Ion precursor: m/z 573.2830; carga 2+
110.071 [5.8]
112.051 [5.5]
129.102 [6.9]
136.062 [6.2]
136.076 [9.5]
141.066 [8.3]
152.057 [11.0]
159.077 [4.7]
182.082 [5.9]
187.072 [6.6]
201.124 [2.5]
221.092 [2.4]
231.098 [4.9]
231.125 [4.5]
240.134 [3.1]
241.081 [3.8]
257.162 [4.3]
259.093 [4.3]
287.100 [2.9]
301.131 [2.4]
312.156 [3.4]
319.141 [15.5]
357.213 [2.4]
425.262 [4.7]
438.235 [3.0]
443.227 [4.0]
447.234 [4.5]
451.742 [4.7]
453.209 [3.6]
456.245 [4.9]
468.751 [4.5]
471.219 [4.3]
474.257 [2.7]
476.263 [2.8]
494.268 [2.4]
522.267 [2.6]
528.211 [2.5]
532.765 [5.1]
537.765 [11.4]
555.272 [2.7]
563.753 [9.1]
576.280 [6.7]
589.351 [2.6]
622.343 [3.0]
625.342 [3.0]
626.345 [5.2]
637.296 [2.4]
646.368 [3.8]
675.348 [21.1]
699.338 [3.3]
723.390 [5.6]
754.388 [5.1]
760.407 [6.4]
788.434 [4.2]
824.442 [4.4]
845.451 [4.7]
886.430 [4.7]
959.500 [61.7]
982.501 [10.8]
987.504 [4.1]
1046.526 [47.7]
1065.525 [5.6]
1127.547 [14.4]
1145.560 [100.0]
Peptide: ADGGGLVEKHY [firm]
Modified residues: none | Formula: C50H76N14O17 | Theoretical neutral mass: 1144.5513 Da | Share of listed intensity explained: 54% | Bond coverage: 10 of 10 | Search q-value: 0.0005 | Protein's organism: Homo sapiens | Residues whose order the peaks leave open: none
Marked peaks:
m/z 182.082: y1
m/z 319.141: y2
m/z 447.234: y3
m/z 576.280: y4
m/z 675.348: y5
m/z 788.434: y6
m/z 845.451: y7
m/z 451.742: y8++
m/z 959.500: y9
m/z 537.765: y10++
m/z 187.072: b2
m/z 471.219: b6
m/z 699.338: b8
m/z 301.131: y2-H2O
m/z 443.227: y8-NH3++
m/z 453.209: b6-H2O
m/z 159.077: a2
m/z 1145.560: precursor
m/z 287.100: int DGGG
m/z 357.213: int VEK
m/z 110.071: imm(H)
m/z 136.076: imm(Y)

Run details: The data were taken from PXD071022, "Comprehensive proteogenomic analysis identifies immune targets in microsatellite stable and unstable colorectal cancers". Sample origin: Homo sapiens. Sample conditions: material: primary tumor tissue (sigmoid colon); clinical group: colon adenocarcinoma; extract: HLA class I peptides (W6/32 immunoprecipitation). Was there a digestion step? No, the peptides were measured without protease treatment. Data acquired on Orbitrap Ascend.